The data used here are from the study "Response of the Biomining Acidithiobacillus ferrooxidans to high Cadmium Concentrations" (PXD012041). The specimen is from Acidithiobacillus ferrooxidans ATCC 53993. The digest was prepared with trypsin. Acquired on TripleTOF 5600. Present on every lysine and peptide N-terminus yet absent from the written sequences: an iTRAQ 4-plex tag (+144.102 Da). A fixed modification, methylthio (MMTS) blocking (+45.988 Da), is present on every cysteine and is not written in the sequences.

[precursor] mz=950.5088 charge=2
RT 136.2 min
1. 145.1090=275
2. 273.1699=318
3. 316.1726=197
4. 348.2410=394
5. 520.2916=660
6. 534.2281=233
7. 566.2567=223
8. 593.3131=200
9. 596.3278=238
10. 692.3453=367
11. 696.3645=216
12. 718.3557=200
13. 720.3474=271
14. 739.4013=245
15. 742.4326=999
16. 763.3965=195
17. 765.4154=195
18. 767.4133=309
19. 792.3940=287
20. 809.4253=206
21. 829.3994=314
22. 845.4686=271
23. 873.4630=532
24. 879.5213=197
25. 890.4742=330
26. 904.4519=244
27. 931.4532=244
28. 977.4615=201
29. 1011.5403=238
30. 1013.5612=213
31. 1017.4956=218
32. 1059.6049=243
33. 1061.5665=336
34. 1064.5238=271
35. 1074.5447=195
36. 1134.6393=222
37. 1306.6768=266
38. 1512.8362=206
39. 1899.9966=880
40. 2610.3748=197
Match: QFGFAALMVVGDGDGK
Probability: 0.90
Calculated mass: 1898.9804 Da
Share of listed intensity explained: 22%
Backbone bonds with an ion: 5 of 15
Source protein: Small ribosomal subunit protein uS5 (rpsE, B5ELZ6)
Residues: 33-48
Protein's organism: Acidithiobacillus ferrooxidans
Residues the ladder does not order: F2-M8, G11-D12, G13-D14, G15-K16
Fragment annotation: 520.2916 is y4 | 873.4630 is y8-NH3 | 348.2410 is y2 | 692.3453 is y6 | 890.4742 is y8 | 273.1699 is b1